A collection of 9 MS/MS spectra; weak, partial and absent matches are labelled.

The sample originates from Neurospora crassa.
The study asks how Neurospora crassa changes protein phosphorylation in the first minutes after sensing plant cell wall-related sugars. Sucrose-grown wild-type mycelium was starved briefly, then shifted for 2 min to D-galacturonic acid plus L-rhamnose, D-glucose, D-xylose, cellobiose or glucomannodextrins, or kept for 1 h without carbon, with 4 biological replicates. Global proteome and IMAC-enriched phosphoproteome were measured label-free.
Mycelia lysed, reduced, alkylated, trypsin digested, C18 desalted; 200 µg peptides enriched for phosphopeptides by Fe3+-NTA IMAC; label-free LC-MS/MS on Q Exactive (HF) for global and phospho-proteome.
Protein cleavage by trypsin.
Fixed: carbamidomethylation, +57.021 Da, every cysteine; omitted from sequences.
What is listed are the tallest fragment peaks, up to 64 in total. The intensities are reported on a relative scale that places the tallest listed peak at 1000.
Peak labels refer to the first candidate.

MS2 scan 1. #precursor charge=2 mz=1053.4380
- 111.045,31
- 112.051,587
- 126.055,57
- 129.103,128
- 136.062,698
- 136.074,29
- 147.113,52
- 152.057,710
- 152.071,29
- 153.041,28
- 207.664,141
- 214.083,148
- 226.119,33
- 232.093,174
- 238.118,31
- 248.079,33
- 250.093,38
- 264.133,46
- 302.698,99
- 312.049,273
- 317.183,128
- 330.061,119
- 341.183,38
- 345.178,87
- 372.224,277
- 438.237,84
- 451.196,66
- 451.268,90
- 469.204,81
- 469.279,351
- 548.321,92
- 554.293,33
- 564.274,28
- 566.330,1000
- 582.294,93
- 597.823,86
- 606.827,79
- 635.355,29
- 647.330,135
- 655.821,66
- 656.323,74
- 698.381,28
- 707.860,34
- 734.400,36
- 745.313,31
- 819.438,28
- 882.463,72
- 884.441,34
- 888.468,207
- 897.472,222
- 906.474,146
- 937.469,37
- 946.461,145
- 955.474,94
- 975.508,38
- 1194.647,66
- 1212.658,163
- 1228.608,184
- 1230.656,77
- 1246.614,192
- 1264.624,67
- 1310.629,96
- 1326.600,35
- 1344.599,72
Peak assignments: y1 147.113, y4 372.224, y5 469.279, y6 566.330, b3 232.093, b4 345.178, y1-H2O 129.103, y7-H3PO4 635.355, y9-H3PO4 819.438, y13-H3PO4 1230.656, y13-H2O 1310.629, y13-H2O(2+) 655.821, b3-H2O 214.083, a4 317.183, int PGA 226.119, y13-H2O(2+) M+1 656.323
Putative IDs: {"SSGLS[+79.9663]S[+79.9663]VPASRPSS[+79.9663]PPPGAK": "50%", "SSGLSS[+79.9663]VPAS[+79.9663]RPSS[+79.9663]PPPGAK": "15%", "SSGLS[+79.9663]SVPAS[+79.9663]RPSS[+79.9663]PPPGAK": "10%"}

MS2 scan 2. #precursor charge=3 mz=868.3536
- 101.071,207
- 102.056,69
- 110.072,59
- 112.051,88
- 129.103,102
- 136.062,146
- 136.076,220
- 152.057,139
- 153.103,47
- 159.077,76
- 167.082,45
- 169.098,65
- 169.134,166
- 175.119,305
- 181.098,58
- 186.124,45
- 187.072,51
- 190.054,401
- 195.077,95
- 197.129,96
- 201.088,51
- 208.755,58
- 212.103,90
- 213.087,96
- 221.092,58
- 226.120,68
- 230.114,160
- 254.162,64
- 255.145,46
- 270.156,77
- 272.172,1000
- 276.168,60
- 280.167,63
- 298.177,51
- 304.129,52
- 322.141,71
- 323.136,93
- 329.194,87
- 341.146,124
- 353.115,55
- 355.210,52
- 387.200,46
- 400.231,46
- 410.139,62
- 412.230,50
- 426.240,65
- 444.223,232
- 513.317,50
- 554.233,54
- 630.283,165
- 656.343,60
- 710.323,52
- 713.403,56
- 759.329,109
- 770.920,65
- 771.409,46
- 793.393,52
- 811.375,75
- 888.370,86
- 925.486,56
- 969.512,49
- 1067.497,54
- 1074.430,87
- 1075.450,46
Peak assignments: y1 175.119, y3 387.200, y4 444.223, y6 630.283, y7 759.329, y8 888.370, y10 1074.430, b2-H2O 213.087, b3-H2O 341.146, a1 102.056, int PVT-H2O 280.167, int PVT 298.177, imm Q 101.071, imm Y 136.076
Putative IDs: {"ETQPVTQY[+79.9663]ADVSEGEEEGEGPDR picked at isotope +1": "30%", "ETQPVTQYADVS[+79.9663]EGEEEGEGPDR picked at isotope +1": "30%", "ET[+79.9663]QPVTQYADVSEGEEEGEGPDR picked at isotope +1": "15%", "ETQPVT[+79.9663]QYADVSEGEEEGEGPDR picked at isotope +1": "15%"}

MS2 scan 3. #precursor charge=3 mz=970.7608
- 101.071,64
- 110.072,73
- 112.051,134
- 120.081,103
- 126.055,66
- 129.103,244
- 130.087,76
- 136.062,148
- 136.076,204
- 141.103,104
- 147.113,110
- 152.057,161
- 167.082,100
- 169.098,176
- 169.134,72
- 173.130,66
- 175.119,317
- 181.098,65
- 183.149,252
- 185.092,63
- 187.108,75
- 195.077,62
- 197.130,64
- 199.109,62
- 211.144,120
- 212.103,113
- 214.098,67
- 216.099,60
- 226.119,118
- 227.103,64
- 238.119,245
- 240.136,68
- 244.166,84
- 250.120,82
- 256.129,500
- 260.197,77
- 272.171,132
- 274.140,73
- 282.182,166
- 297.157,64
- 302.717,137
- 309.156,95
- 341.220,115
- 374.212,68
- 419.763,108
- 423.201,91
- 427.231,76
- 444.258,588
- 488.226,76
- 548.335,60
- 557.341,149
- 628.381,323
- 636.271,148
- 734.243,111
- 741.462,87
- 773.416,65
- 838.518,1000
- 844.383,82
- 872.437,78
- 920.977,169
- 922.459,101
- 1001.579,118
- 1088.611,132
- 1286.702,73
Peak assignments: y1 175.119, y4 444.258, y5 557.341, y6 628.381, y7 741.462, y8 838.518, y8(2+) 419.763, y9 1001.579, y10 1088.611, y12 1286.702, b2 187.108, b3 274.140, y4-NH3 427.231, b2-H2O 169.098, b3-H2O 256.129, int PT-H2O 181.098, int IP-CO 183.149, int PT 199.109, int IP 211.144, int PN 212.103, int PAA 240.136, int PIA 282.182, imm Y 136.076
Putative IDs: {"VSSIPNSNS[+79.9663]AT[+79.9663]PAAS[+79.9663]PTSYPIALPATR": "30%", "VSSIPNS[+79.9663]NSAT[+79.9663]PAAS[+79.9663]PTSYPIALPATR": "30%", "VSSIPNS[+79.9663]NS[+79.9663]ATPAAS[+79.9663]PTSYPIALPATR": "5%"}

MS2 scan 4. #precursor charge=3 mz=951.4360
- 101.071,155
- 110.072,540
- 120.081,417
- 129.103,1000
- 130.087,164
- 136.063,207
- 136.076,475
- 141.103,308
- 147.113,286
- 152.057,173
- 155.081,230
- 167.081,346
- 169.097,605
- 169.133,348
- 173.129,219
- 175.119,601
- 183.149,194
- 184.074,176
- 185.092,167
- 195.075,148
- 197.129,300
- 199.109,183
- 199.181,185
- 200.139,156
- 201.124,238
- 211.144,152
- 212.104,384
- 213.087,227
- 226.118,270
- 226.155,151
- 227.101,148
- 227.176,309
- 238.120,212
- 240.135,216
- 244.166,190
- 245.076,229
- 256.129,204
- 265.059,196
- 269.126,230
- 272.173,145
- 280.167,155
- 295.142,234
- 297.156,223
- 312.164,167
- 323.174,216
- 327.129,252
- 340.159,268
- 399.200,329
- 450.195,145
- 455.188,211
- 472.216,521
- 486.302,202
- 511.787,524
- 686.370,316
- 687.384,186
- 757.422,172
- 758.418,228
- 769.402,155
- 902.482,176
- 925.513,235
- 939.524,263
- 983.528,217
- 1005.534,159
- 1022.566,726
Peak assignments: y1 175.119, y5(2+) 280.167, y7 757.422, y9 925.513, y10 1022.566, y10(2+) 511.787, y10-NH3 1005.534, b3-NH3 256.129, b4-H2O 312.164, b5-H3PO4 399.200, b7-H3PO4(2+) 297.156, imm H 110.072, imm F 120.081
Putative IDs: {"SGKGS[+79.9663]PPSSVS[+79.9663]PVSMHFPPAPTTPVSR picked at isotope +1": "30%", "S[+79.9663]GKGSPPSSVS[+79.9663]PVSMHFPPAPTTPVSR picked at isotope +1": "15%", "SGKGS[+79.9663]PPSSVSPVS[+79.9663]MHFPPAPTTPVSR picked at isotope +1": "10%"}

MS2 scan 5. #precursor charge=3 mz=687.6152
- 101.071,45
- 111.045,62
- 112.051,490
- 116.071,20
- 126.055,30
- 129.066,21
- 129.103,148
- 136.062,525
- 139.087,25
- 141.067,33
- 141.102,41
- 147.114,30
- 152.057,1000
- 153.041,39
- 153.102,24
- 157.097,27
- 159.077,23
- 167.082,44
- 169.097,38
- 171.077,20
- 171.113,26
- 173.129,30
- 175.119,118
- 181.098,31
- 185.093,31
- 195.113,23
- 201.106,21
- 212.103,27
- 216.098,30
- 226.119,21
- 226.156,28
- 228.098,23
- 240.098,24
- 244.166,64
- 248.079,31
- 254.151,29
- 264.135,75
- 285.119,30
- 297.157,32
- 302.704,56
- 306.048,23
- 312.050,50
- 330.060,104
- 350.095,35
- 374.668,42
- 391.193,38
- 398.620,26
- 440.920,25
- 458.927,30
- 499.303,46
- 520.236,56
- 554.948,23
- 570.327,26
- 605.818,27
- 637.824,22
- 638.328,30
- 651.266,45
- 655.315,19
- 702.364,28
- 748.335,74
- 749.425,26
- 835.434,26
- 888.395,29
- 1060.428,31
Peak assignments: y1 175.119, y3 391.193, y4 520.236, y6 748.335, y6(2+) 374.668, b2 171.113, y8-H3PO4 888.395, y10-H3PO4 1060.428, b2-H2O 153.102, b3-H2O 254.151, a3 244.166, imm Q 101.071
Putative IDs: {"LGTASSQQEGDGT[+79.9663]PMETDR picked at isotope +1": "80%"}

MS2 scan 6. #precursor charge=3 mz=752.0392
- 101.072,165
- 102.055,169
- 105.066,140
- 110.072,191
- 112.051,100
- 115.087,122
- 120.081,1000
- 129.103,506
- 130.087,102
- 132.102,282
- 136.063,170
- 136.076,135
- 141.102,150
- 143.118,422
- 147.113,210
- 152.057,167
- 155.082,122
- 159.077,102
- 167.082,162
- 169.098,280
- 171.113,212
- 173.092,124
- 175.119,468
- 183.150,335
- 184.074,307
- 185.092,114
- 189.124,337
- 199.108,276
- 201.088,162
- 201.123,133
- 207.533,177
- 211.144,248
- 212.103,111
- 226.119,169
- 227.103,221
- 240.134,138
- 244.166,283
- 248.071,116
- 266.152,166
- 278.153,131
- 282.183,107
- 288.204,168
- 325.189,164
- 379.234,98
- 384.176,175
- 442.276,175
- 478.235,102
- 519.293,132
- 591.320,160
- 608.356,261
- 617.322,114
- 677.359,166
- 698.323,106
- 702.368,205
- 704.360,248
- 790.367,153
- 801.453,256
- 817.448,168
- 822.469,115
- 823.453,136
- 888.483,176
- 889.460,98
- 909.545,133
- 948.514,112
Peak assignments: y1 175.119, y2 288.204, y5 617.322, y6 704.360, y7 817.448, y8 888.483, b3-H2O 212.103, b9-H3PO4 790.367, a2 115.087, imm E 102.055
Putative IDs: {"AASPEPS[+79.9663]PAPPAIVALSAEEIR picked at isotope +1": "50%", "AAS[+79.9663]PEPSPAPPAIVALSAEEIR picked at isotope +1": "40%"}

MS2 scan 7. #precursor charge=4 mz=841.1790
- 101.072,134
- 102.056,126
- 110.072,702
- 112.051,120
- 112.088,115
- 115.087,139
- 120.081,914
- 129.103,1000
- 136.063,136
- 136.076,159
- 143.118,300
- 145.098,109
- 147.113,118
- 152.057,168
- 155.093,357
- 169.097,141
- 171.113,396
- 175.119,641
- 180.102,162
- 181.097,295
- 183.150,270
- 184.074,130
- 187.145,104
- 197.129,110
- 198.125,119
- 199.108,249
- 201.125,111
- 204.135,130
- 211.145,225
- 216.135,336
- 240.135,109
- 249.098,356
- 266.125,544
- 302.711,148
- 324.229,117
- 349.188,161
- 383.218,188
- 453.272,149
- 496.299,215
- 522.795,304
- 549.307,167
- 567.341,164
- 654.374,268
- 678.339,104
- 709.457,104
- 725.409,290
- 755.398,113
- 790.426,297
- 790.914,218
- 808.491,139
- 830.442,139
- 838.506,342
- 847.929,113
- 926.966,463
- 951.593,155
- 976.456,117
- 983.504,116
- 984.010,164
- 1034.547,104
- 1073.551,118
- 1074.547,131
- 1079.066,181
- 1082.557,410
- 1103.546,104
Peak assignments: y1 175.119, y5 549.307, y6 678.339, y9(2+) 522.795, b2 171.113, b7 709.457, b8 838.506, b9 951.593, y14-H3PO4(2+) 790.426, y15-H3PO4(2+) 847.929, y17-H3PO4(2+) 926.966, y18-H3PO4(2+) 983.504, y20-H3PO4(2+) 1082.557, b3-H2O 240.135, b14-NH3(2+) 725.409, a2 143.118, int PLL 324.229, int PLLE 453.272, imm E 102.056, imm R-NH3 112.088, imm F 120.081, y18-H3PO4(2+) M+1 984.010
Putative IDs: {"GLSKPLLELM[+15.9949]PTLGTDAFTFS[+79.9663]PIRESTVSR picked at isotope +2": "60%", "GLSKPLLELM[+15.9949]PTLGTDAFT[+79.9663]FSPIRESTVSR picked at isotope +2": "25%"}

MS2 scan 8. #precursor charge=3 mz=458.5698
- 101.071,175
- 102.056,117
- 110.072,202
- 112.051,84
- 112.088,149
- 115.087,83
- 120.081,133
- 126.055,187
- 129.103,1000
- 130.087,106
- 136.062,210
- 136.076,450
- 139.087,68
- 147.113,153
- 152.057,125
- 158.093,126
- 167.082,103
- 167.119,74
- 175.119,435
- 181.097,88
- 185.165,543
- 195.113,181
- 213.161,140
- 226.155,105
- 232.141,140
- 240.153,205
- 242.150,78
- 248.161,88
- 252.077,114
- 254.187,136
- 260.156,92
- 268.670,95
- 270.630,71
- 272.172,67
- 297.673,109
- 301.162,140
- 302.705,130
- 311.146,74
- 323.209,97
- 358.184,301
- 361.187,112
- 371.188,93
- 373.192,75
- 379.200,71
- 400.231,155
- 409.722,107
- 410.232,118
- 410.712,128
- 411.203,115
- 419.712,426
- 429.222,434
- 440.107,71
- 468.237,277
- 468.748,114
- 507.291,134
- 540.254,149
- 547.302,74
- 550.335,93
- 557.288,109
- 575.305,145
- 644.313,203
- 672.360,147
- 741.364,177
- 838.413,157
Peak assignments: no assignments
Putative IDs: no confident match

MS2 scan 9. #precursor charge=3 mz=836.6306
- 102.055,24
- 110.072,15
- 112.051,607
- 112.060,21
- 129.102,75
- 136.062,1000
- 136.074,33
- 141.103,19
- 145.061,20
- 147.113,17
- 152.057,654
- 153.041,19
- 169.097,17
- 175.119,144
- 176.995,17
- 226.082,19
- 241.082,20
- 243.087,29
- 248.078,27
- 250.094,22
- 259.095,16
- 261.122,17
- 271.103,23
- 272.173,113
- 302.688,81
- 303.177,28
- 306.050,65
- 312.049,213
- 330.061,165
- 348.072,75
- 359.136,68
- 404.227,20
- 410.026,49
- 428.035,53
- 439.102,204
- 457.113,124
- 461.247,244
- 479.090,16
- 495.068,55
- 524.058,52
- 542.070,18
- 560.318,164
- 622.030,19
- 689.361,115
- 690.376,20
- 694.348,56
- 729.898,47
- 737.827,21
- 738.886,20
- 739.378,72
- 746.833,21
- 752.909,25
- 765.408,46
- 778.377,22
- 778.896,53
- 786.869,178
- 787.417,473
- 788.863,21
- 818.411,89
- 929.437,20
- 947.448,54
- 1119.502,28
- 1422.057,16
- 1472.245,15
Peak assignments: y1 175.119, y3 303.177, y4 404.227, y5 461.247, y6 560.318, y7 689.361, y8 818.411, y9 947.448, y11 1119.502, b2 145.061, y9-H2O 929.437, b4-H3PO4 271.103, imm E 102.055
Putative IDs: {"SGGS[+79.9663]VRS[+79.9663]MGS[+79.9663]ENGDEEEVGTGAR": "65%", "S[+79.9663]GGSVRS[+79.9663]MGS[+79.9663]ENGDEEEVGTGAR": "15%"}